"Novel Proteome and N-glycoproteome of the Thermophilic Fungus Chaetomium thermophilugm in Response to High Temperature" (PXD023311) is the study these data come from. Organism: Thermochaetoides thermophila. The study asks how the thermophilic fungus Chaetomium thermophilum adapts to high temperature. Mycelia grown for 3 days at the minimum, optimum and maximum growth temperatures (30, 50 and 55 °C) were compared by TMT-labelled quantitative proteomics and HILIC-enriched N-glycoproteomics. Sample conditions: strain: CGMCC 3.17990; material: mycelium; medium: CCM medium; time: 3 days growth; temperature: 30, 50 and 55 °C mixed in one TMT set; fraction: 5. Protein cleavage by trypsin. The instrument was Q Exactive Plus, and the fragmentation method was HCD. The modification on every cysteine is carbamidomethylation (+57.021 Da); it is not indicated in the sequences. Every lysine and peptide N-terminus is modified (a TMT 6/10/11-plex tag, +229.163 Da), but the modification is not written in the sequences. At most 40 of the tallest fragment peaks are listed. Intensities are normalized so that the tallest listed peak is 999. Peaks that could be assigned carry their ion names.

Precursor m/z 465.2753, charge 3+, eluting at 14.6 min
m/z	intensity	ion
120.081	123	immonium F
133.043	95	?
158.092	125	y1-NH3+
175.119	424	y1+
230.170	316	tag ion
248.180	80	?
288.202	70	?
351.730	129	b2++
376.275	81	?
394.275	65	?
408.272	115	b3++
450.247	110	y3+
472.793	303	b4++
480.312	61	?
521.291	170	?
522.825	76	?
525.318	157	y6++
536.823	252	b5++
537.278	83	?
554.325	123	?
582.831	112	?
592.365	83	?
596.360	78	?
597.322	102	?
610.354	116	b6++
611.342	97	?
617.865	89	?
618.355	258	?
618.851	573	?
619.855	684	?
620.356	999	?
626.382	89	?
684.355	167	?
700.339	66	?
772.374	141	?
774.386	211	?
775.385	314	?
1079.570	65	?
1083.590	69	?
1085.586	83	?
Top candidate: DKIEQFR (confidence 0.99)
Modified residues: only the fixed ones
Theoretical neutral mass: 1392.8131 Da
Matched intensity: 30%
Bonds covered: 6 of 6
Source protein: Uncharacterized protein (CTHT_0054120, G0SBM6)
Location: 76-82
Order not fixed by the main ion series: none